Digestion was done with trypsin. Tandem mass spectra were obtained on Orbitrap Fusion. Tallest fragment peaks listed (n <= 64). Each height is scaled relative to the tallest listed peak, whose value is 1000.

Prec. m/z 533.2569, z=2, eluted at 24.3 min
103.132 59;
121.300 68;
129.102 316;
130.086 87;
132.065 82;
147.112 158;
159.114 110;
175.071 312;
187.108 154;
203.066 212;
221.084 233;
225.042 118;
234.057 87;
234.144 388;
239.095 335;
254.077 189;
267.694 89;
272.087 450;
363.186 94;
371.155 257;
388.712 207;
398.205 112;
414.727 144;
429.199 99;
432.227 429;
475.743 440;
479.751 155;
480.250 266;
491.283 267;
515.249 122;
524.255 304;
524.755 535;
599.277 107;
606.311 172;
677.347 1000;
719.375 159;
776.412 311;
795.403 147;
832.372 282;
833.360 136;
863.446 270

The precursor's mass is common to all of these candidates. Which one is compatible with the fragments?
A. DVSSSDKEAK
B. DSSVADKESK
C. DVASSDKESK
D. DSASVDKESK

The answer is B, DSSVADKESK.

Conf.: 99%
Assigned peaks:
  129.10 y1-H2O
  130.09 y1-NH3
  147.11 y1
  159.11 internal SV-CO
  175.07 a2
  187.11 internal SV
  203.07 b2
  234.14 y2
  272.09 b3-H2O
  363.19 y3
  371.16 b4-H2O
  388.71 y7++
  432.23 y8++
  475.74 y9++
  491.28 y4
  524.26 parent-H2O++
  606.31 y5
  677.35 y6
  776.41 y7
  832.37 b8
  863.45 y8